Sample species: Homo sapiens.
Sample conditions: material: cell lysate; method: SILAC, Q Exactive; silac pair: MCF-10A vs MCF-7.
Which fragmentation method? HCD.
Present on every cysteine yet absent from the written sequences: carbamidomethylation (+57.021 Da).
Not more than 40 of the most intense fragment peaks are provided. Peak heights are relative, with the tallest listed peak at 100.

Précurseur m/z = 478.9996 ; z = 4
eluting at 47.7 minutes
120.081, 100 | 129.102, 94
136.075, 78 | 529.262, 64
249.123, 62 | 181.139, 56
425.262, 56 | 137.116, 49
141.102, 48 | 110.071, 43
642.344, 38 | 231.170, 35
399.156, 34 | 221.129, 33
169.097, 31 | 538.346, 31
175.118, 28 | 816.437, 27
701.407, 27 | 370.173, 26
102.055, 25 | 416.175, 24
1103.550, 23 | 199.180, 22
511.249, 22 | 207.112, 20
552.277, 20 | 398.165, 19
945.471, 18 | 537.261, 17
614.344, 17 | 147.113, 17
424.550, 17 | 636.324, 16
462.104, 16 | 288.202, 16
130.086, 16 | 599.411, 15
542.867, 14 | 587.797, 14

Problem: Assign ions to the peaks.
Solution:
Imm-E: 102.055
Imm-H: 110.071
Imm-Y: 136.075
b2-17: 169.097
y1: 175.118
y2: 288.202
b4-18: 398.165
b4-17: 399.156
b4: 416.175
y11^3: 424.550
y3: 425.262
b5-18: 511.249
b5: 529.262
y4: 538.346
y9^2: 552.277
y10^2: 587.797
y11^2: 636.324
b6: 642.344
y5: 701.407
y6: 816.437
y7: 945.471
y9: 1103.550

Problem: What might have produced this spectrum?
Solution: KGDDLLPAGTEDYIHIR
Estimated confidence: very strong